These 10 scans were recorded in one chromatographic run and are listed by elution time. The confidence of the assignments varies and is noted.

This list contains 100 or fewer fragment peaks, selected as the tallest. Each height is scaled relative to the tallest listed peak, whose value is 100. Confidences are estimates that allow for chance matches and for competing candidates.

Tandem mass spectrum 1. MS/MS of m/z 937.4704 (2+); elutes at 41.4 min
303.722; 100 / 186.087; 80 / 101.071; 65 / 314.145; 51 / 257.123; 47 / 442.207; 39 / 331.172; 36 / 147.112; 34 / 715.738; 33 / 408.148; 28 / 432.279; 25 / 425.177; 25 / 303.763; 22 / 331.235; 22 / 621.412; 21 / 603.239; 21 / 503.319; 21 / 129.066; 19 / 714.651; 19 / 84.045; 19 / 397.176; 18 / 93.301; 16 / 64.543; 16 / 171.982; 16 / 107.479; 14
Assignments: 147.112 [y1]; 331.235 [y3]; 432.279 [y4]; 503.319 [y5]; 129.066 [b2]; 257.123 [b3]; 314.145 [b4]; 442.207 [b5]; 425.177 [b5-NH3]; 101.071 [a2]; 186.087 [int. GQ]; 84.045 [immonium Q-NH3]
Sequence: AGQGQIDAATDAN[Deamidated]GVATALK picked at isotope +1 [fairly confident, 85%]

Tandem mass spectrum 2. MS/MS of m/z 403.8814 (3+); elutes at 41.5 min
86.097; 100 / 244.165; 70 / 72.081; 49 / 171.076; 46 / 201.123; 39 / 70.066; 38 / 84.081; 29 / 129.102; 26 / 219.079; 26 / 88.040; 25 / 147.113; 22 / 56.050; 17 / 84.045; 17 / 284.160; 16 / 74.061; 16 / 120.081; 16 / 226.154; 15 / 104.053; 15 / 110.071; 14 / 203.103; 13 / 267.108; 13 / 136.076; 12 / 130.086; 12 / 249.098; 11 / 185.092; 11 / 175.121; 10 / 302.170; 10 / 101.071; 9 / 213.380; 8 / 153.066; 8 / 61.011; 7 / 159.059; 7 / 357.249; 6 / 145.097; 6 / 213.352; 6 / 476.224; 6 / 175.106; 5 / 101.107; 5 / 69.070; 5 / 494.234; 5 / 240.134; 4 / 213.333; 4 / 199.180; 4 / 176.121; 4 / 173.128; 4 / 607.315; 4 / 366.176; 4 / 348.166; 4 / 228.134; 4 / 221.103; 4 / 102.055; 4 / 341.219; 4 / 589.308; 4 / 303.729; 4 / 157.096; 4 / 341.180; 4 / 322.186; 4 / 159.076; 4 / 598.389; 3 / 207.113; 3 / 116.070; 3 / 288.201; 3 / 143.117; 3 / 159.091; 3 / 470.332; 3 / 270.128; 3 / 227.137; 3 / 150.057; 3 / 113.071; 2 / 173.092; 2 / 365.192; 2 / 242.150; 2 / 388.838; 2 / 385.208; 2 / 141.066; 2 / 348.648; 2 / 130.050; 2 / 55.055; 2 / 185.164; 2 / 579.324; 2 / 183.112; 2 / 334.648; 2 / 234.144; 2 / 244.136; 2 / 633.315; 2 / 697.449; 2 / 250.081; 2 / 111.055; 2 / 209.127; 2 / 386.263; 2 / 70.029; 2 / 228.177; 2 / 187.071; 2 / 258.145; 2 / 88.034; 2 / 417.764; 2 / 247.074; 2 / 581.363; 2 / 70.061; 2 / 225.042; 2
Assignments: 147.113 [y1]; 74.061 [y1²⁺]; 244.165 [y2]; 357.249 [y3]; 470.332 [y4]; 598.389 [y5]; 417.764 [y7²⁺]; 247.074 [b2]; 129.102 [y1-H2O]; 130.086 [y1-NH3]; 226.154 [y2-H2O]; 227.137 [y2-NH3]; 581.363 [y5-NH3]; 88.040 [a1]; 219.079 [a2]; 228.134 [int. VQ]; 242.150 [int. QI]; 249.098 [int. EH-H2O]; 267.108 [int. EH]; 341.219 [int. VQI]; 348.166 [int. EHV-H2O]; 365.192 [int. HVQ]; 366.176 [int. EHV]; 494.234 [int. EHVQ]; 70.066 [immonium P]; 72.081 [immonium V]; 84.045 [immonium E-H2O]; 84.081 [immonium K-NH3]; 86.097 [immonium L/I]; 101.071 [immonium Q]; 101.107 [immonium K]; 102.055 [immonium E]; 104.053 [immonium M]; 110.071 [immonium H]
Sequence: N[Deamidated]MEHVQIIPK [confident, 98%]

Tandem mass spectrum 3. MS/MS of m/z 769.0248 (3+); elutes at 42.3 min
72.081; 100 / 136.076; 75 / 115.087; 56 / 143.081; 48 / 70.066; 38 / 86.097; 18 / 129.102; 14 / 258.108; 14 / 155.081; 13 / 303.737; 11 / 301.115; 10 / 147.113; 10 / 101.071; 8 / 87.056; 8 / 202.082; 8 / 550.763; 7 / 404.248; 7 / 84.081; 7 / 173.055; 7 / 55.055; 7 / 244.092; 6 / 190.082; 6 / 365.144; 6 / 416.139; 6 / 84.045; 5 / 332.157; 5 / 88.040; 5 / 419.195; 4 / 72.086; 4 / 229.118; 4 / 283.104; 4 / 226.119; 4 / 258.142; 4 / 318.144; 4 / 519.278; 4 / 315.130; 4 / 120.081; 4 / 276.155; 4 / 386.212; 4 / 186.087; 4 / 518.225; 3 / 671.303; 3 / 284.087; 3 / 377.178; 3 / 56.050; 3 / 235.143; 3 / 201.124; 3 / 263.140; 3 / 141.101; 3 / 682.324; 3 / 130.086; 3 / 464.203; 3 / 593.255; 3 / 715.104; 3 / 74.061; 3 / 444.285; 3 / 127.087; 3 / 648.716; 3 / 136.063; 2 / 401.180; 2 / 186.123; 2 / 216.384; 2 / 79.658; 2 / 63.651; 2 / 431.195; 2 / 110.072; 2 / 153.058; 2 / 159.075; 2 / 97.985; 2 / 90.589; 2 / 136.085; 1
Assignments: 147.113 [y1]; 74.061 [y1²⁺]; 276.155 [y2]; 404.248 [y3]; 519.278 [y4]; 550.763 [y9²⁺]; 143.081 [b2]; 258.108 [b3]; 315.130 [b4]; 671.303 [b7]; 129.102 [y1-H2O]; 130.086 [y1-NH3]; 258.142 [y2-H2O]; 115.087 [a2]; 127.087 [int. PG-CO]; 155.081 [int. PG]; 173.055 [int. N[Deamidated]G]; 186.087 [int. GQ]; 201.124 [int. LS]; 202.082 [int. SN]; 226.119 [int. APG]; 229.118 [int. DL]; 235.143 [int. YV-CO]; 244.092 [int. QD]; 263.140 [int. YV]; 301.115 [int. N[Deamidated]GQ]; 318.144 [int. PGY]; 365.144 [int. SNY]; 377.178 [int. NYV]; 416.139 [int. N[Deamidated]GQD]; 419.195 [int. PGYT]; 70.066 [immonium P]; 72.081 [immonium V]; 84.045 [immonium E-H2O]; 84.081 [immonium K-NH3]; 86.097 [immonium L/I]; 87.056 [immonium N]; 88.040 [immonium D]; 101.071 [immonium Q]; 136.076 [immonium Y]
Sequence: AAN[Deamidated]GQDLSNYVAPGYTYDKEK [leaning, 75%]

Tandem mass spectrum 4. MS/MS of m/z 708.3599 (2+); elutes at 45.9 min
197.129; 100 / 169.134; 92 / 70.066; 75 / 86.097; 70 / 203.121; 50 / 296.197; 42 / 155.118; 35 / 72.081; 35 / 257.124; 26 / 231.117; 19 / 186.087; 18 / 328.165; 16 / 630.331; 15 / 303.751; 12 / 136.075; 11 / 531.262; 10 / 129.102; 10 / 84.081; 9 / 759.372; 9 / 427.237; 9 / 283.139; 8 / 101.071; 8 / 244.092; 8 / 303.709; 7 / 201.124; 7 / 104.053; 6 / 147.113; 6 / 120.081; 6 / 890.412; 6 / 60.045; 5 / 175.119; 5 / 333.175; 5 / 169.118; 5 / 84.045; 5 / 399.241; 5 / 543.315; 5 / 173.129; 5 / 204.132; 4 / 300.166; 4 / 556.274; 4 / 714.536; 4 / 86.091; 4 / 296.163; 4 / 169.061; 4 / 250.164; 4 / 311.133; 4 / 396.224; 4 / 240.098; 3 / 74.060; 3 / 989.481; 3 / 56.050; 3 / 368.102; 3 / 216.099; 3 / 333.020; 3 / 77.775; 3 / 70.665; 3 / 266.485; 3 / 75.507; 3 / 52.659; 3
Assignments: 175.119 [y1]; 531.262 [y4]; 630.331 [y5]; 759.372 [y6]; 890.412 [y7]; 989.481 [y8]; 231.117 [b2]; 328.165 [b3]; 427.237 [b4]; 203.121 [a2]; 399.241 [a4]; 296.197 [int. PVV]; 70.066 [immonium P]; 72.081 [immonium V]; 84.045 [immonium E-H2O]; 101.071 [immonium Q]; 104.053 [immonium M]
Sequence: VMPVVMEVNQNR [fairly confident, 95%]

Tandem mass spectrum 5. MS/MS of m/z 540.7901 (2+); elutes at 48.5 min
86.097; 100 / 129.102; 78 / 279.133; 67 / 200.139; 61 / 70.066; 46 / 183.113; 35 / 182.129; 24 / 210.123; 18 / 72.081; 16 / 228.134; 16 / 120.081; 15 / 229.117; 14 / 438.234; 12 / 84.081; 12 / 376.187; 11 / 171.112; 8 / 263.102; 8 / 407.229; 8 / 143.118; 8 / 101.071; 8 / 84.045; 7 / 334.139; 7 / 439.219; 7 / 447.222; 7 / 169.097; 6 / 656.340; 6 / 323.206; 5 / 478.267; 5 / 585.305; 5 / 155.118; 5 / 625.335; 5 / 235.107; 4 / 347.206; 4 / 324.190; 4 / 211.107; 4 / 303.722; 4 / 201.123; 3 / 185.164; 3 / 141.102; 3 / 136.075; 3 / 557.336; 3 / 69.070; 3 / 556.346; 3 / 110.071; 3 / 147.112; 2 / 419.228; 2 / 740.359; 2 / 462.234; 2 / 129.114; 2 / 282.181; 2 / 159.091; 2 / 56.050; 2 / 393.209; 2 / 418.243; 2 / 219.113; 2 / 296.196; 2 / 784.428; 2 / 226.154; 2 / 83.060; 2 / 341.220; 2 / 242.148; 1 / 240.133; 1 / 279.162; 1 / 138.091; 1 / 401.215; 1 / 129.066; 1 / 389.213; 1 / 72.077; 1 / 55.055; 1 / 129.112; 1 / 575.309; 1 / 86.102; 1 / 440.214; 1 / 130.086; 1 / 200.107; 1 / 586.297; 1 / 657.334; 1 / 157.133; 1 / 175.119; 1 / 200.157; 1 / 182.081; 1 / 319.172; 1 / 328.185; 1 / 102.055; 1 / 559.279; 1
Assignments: 182.081 [y1]; 279.133 [y2]; 407.229 [y3]; 478.267 [y4]; 625.335 [y5]; 740.359 [y6]; 228.134 [b2]; 341.220 [b3]; 210.123 [b2-H2O]; 211.107 [b2-NH3]; 323.206 [b3-H2O]; 324.190 [b3-NH3]; 438.234 [b4-H2O]; 439.219 [b4-NH3]; 585.305 [b5-H2O]; 656.340 [b6-H2O]; 784.428 [b7-H2O]; 393.209 [b7-NH3²⁺]; 101.071 [a1]; 200.139 [a2]; 201.123 [int. ID-CO]; 219.113 [int. FA]; 226.154 [int. KP]; 229.117 [int. ID]; 235.107 [int. DF-CO]; 263.102 [int. DF]; 328.185 [int. VID]; 334.139 [int. DFA]; 347.206 [int. FAK]; 376.187 [int. IDF]; 447.222 [int. IDFA]; 462.234 [int. DFAK]; 70.066 [immonium P]; 72.081 [immonium V]; 84.045 [immonium Q-NH3]; 84.081 [immonium K-NH3]; 86.097 [immonium L/I]; 120.081 [immonium F]; 136.075 [immonium Y]
Sequence: QVIDFAKPY [confident, 99%]

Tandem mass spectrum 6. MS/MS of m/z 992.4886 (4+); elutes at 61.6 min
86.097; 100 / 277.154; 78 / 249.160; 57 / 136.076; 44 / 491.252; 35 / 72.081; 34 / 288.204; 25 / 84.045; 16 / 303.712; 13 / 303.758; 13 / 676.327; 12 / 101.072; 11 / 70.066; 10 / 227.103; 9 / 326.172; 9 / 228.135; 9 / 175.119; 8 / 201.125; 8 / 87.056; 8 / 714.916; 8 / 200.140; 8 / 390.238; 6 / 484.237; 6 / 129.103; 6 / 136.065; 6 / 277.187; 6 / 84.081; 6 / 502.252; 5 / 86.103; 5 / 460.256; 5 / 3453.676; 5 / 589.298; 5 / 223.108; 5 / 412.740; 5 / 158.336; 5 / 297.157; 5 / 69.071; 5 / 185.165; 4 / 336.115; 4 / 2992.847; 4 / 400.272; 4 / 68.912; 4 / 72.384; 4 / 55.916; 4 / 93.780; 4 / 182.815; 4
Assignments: 175.119 [y1]; 288.204 [y2]; 460.256 [y4]; 589.298 [y5]; 676.327 [y6]; 277.154 [b2]; 390.238 [b3]; 249.160 [a2]; 200.140 [int. NL-CO]; 201.125 [int. LS]; 228.135 [int. NL]; 70.066 [immonium P]; 72.081 [immonium V]; 84.045 [immonium E-H2O]; 84.081 [immonium K-NH3]; 86.097 [immonium L/I]; 87.056 [immonium N]; 101.072 [immonium Q]; 136.076 [immonium Y]
Sequence: YIIPMEDDKHEIALSTENLQVSYGDNLSLSEGDLR picked at isotope +2 [tentative, 55%]

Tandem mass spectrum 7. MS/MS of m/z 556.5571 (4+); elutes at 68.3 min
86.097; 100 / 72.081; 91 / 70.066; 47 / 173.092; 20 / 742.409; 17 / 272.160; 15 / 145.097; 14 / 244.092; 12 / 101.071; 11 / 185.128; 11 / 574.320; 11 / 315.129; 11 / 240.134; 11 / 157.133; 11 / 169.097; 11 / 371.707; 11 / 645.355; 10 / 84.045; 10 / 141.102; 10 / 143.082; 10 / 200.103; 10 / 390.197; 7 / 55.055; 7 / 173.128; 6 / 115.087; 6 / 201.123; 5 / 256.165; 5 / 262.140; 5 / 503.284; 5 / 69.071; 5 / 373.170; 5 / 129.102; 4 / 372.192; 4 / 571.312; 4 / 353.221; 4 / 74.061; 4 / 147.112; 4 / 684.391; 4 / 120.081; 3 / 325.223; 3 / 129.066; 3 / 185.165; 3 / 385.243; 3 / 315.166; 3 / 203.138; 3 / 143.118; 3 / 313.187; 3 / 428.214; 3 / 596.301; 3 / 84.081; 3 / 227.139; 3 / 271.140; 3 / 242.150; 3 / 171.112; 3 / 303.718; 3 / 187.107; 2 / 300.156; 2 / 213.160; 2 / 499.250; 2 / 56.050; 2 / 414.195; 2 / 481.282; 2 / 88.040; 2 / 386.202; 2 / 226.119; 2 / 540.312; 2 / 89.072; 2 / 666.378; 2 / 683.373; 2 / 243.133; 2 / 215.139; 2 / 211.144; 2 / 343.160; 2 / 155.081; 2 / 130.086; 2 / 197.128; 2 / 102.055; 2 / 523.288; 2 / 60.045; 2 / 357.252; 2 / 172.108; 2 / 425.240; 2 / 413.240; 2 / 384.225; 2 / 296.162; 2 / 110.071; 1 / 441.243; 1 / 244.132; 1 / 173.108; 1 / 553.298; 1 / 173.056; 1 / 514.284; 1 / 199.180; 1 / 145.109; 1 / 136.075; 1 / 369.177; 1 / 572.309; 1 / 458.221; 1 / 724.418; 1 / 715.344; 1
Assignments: 147.112 [y1]; 74.061 [y1²⁺]; 262.140 [y2]; 390.197 [y3]; 503.284 [y4]; 574.320 [y5]; 645.355 [y6]; 742.409 [y7]; 371.707 [y7²⁺]; 173.092 [b2]; 272.160 [b3]; 385.243 [b4]; 514.284 [b5]; 571.312 [b6]; 684.391 [b7]; 129.102 [y1-H2O]; 130.086 [y1-NH3]; 244.132 [y2-H2O]; 372.192 [y3-H2O]; 373.170 [y3-NH3]; 155.081 [b2-H2O]; 553.298 [b6-H2O]; 666.378 [b7-H2O]; 145.097 [a2]; 357.252 [a4]; 115.087 [int. AA-CO]; 129.066 [int. AG]; 141.102 [int. PA-CO]; 143.082 [int. AA]; 143.118 [int. AV-CO]; 157.133 [int. LA-CO]; 169.097 [int. PA]; 171.112 [int. AV]; 172.108 [int. AQ-CO]; 173.056 [int. GD]; 185.128 [int. LA]; 185.165 [int. VI-CO]; 197.128 [int. VP]; 200.103 [int. AQ]; 213.160 [int. VI]; 215.139 [int. IE-CO]; 240.134 [int. PAA]; 242.150 [int. IQ]; 243.133 [int. IE]; 244.092 [int. QD]; 256.165 [int. AIA]; 271.140 [int. AQA]; 300.156 [int. IEG]; 313.187 [int. LAQ]; 315.129 [int. AAGD]; 343.160 [int. AGDV]; 369.177 [int. GDVP]; 384.225 [int. LAQA]; 413.240 [int. AVIE]; 428.214 [int. AIQD]; 596.301 [int. PAAIQD]; 70.066 [immonium P]; 72.081 [immonium V]; 84.045 [immonium E-H2O]; 84.081 [immonium K-NH3]; 86.097 [immonium L/I]; 88.040 [immonium D]; 101.071 [immonium Q]; 102.055 [immonium E]
Sequence: TAVIEGLAQAIAAGDVPAAIQDK picked at isotope +1 [confident, 99%]

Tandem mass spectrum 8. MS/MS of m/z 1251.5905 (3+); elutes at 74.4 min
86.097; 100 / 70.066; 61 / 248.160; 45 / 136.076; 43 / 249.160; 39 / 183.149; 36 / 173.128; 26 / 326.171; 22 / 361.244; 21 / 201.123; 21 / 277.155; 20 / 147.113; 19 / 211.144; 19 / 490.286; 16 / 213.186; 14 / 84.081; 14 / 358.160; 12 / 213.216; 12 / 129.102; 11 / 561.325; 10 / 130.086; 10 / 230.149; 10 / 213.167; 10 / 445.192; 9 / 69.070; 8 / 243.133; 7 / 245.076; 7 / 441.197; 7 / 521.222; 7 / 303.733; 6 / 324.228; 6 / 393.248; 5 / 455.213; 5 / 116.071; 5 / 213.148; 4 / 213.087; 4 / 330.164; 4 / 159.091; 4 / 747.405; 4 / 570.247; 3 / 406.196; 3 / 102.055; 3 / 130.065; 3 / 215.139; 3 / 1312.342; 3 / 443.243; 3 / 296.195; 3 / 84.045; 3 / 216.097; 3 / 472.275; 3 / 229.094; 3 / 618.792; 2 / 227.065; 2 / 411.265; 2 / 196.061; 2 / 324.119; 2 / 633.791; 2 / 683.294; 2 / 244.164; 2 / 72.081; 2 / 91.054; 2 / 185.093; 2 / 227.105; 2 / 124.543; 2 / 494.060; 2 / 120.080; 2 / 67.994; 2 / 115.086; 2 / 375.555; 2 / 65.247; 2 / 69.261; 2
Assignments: 147.113 [y1]; 248.160 [y2]; 361.244 [y3]; 490.286 [y4]; 561.325 [y5]; 747.405 [y6]; 277.155 [b2]; 406.196 [b3]; 521.222 [b4]; 618.792 [b10²⁺]; 129.102 [y1-H2O]; 130.086 [y1-NH3]; 230.149 [y2-H2O]; 116.071 [y2-NH3²⁺]; 472.275 [y4-H2O]; 249.160 [a2]; 173.128 [int. IS-CO]; 183.149 [int. PI-CO]; 185.093 [int. DP-CO]; 201.123 [int. IS]; 211.144 [int. PI]; 213.087 [int. DP]; 215.139 [int. IT]; 227.065 [int. ED-H2O]; 243.133 [int. LE]; 245.076 [int. ED]; 324.228 [int. PII]; 326.171 [int. DPI]; 330.164 [int. SIE]; 358.160 [int. LED]; 441.197 [int. DPID]; 445.192 [int. SIED]; 455.213 [int. IEDP]; 70.066 [immonium P]; 84.045 [immonium E-H2O]; 84.081 [immonium K-NH3]; 86.097 [immonium L/I]; 102.055 [immonium E]; 136.076 [immonium Y]; 159.091 [immonium W]
Sequence: YLEDLADRYPIISIEDPIDEN[Deamidated]NWDDWAEITK [doubtful, 30%]; else YLEDLADRYPIISIEDPIDENN[Deamidated]WDDWAEITK [doubtful, 30%]; else YLEDLADRYPIISIEDPIDENNWDDWAEITK picked at isotope +1 [doubtful, 25%]

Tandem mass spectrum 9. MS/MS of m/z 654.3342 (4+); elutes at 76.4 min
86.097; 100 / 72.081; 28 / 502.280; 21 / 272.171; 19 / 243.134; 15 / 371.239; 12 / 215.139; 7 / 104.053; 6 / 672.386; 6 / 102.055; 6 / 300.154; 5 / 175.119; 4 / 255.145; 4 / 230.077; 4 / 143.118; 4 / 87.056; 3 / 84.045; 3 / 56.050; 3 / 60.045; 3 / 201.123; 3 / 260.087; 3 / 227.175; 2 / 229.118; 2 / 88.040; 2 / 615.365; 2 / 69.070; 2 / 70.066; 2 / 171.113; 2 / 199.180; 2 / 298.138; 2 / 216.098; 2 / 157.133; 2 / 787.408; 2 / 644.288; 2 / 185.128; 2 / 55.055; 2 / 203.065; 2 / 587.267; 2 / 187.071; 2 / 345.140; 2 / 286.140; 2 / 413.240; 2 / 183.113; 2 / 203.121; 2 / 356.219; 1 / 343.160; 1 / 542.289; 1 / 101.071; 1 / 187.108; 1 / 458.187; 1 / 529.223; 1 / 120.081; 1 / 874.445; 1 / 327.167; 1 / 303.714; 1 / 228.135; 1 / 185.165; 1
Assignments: 175.119 [y1]; 272.171 [y2]; 371.239 [y3]; 502.280 [y4]; 615.365 [y5]; 672.386 [y6]; 787.408 [y7]; 874.445 [y8]; 243.134 [b2]; 587.267 [b5]; 644.288 [b6]; 255.145 [y2-NH3]; 215.139 [a2]; 143.118 [int. GI-CO]; 157.133 [int. AI-CO]; 171.113 [int. GI]; 185.128 [int. AI]; 187.071 [int. EG]; 187.108 [int. VS]; 199.180 [int. IL-CO]; 201.123 [int. ID-CO]; 203.065 [int. SD]; 216.098 [int. SQ]; 227.175 [int. IL]; 228.135 [int. NL]; 229.118 [int. ID]; 230.077 [int. DN]; 260.087 [int. SDG]; 286.140 [int. GID]; 300.154 [int. EGI]; 343.160 [int. IDN]; 345.140 [int. ESQ]; 356.219 [int. ILE]; 413.240 [int. LDAI]; 458.187 [int. DNLD]; 60.045 [immonium S]; 70.066 [immonium P]; 72.081 [immonium V]; 84.045 [immonium E-H2O]; 86.097 [immonium L/I]; 87.056 [immonium N]; 88.040 [immonium D]; 101.071 [immonium Q]; 102.055 [immonium E]; 104.053 [immonium M]
Sequence: IESQEGIDNLDAILEVSDGLMVPR picked at isotope +1 [fairly confident, 90%]

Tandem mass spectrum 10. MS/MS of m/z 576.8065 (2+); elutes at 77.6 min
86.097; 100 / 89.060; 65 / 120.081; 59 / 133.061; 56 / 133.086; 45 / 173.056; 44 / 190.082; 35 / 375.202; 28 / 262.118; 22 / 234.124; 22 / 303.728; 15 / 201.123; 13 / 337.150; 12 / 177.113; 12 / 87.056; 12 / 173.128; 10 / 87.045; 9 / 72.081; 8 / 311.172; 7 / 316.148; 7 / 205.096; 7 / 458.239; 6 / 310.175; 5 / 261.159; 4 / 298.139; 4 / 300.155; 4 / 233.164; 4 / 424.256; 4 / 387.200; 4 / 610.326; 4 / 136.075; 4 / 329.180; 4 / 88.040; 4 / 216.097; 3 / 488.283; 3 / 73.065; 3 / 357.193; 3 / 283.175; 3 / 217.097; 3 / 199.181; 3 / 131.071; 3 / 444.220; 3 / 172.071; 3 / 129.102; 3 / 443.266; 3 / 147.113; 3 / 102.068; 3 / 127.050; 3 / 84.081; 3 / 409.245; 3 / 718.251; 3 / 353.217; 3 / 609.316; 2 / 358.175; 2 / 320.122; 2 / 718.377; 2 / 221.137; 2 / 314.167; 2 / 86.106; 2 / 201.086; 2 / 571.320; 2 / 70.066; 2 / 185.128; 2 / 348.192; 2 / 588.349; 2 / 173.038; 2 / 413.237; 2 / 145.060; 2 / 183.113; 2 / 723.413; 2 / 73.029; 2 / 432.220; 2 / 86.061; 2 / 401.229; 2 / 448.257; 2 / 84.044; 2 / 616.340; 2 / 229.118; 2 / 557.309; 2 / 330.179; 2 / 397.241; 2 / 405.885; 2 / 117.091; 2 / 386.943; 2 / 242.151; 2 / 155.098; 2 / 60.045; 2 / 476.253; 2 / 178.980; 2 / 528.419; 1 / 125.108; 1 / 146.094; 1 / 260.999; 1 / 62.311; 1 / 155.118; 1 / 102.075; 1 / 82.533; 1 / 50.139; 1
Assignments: 133.061 [y1]; 190.082 [y2]; 337.150 [y3]; 262.118 [b2]; 375.202 [b3]; 488.283 [b4]; 616.340 [b6]; 172.071 [y2-H2O]; 173.056 [y2-NH3]; 320.122 [y3-NH3]; 357.193 [b3-H2O]; 358.175 [b3-NH3]; 87.056 [a1]; 234.124 [a2]; 588.349 [a6]; 173.128 [int. SL-CO]; 183.113 [int. SL-H2O]; 201.123 [int. SL]; 205.096 [int. FG]; 216.097 [int. GAS]; 233.164 [int. FL-CO]; 242.151 [int. LGA]; 261.159 [int. FL]; 329.180 [int. LGAS]; 330.179 [int. SLF-H2O]; 348.192 [int. SLF]; 60.045 [immonium S]; 86.097 [immonium L/I]; 120.081 [immonium F]
Sequence: NFLLGASLFGN [confident, 99%]

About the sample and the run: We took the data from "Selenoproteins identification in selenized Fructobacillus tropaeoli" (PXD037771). Taxonomy: Fructobacillus tropaeoli. Experimental condition: strain: CRL 2034; material: cell-free extract; medium: MRSf; time: 24 h growth; extract: size-exclusion chromatography selenium peak fraction, trypsin digest. Proteins were digested with trypsin. For these measurements the instrument was Q Exactive HF and fragmentation was done by HCD.